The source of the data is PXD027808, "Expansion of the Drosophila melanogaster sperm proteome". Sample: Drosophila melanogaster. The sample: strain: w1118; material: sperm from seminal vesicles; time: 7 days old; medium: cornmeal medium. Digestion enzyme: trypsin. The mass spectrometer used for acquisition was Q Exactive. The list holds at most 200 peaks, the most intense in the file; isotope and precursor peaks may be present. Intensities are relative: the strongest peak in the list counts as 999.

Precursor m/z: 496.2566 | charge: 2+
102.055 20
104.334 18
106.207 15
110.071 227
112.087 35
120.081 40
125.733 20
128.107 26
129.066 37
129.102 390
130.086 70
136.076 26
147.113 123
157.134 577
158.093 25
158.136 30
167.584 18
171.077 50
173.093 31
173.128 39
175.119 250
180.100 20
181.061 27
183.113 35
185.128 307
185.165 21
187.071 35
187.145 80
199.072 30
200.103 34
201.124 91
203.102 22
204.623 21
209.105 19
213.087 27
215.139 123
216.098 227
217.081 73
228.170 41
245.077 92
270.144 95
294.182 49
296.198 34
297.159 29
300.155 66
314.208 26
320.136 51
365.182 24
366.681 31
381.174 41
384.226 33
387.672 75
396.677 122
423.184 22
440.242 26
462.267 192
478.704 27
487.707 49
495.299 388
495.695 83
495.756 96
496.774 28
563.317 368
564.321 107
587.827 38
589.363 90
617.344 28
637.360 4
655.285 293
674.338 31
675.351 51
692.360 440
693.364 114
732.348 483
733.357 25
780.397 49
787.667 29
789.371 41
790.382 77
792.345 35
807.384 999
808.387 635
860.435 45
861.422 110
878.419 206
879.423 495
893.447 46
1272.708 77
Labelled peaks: 807.384: y7, 808.387: y7 13C, 157.134: a2, 692.360: y6, 563.317: y5, 185.128: b2, 175.119: y1, 878.419: y8, 462.267: y4, 693.364: y6 13C, 564.321: y5 13C, 245.077: int(DE), 201.124: int(SL), 217.081: int(DE-CO), 300.155: b3, 789.371: y7-H2O, 173.128: int(SL-CO), 183.113: int(SL-H2O), 187.071: int(AD), 112.087: imm(R-NH3), 674.338: y6-H2O, 158.136: a2 13C, 158.093: y1-NH3, 102.055: imm(E)
Shortlist: {"LADETSSLR": "99%"}
Chemical formula: C40H70N12O17
Mass error: +0.5 ppm
Backbone bonds with an ion: 6 of 8
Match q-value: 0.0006
Protein: Lethal (2) 41Ab, isoform A (l(2)41Ab, A0A0B7P7M6)
Residues: 308-316
Species: Drosophila melanogaster
Observed mass: 990.499 Da
Order not fixed by the main ion series: S6-L8